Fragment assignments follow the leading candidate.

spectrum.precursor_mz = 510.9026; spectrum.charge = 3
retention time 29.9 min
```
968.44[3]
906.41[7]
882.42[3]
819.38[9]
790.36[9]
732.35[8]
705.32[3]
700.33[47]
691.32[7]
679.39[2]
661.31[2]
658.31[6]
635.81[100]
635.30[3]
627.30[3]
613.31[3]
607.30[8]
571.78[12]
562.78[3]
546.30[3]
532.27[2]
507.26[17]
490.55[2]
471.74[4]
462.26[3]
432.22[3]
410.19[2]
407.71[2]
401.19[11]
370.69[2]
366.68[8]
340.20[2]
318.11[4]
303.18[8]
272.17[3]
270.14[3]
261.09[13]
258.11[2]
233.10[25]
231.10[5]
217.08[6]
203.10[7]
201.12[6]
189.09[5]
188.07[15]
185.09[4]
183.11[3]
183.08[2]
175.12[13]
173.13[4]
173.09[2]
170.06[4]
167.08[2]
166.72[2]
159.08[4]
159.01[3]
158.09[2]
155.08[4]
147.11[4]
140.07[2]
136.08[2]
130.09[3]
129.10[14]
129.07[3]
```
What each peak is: 175.12 -> y1; 303.18 -> y3; 432.22 -> y4; 658.31 -> y6; 407.71 -> y7++; 471.74 -> y8++; 507.26 -> y9++; 571.78 -> y10++; 607.30 -> y11++; 635.81 -> y12++; 700.33 -> y13++; 261.09 -> b2; 318.11 -> b3; 158.09 -> y1-NH3; 562.78 -> y10-H2O++; 627.30 -> y12-NH3++; 691.32 -> y13-H2O++; 233.10 -> a2; 129.07 -> int. GA; 258.11 -> int. EGA
Putative peptide: MEGAEAQRPEEAGR (secure, 99%)
Chemical formula: C60H99N21O24S; Monoisotopic mass: 1529.6893 Da; Matched intensity: 59%; Bonds covered: 11 of 13; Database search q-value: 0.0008; From protein: Pentraxin-related protein PTX3 (PTX3, P26022); Protein positions: 134-147; Order not shown by the fragments: P9-E10, A12-G13

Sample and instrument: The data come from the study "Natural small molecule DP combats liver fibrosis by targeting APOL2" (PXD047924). Source species: Homo sapiens. Recorded for this sample: strain: LX-2; material: hepatic stellate cell lysate (in vitro labeling); comparison: 10 µM DP-PT probe versus 10 µM DP-PT probe plus 50 µM DP. The proteins had been digested by trypsin. Which instrument and fragmentation? Q Exactive and HCD.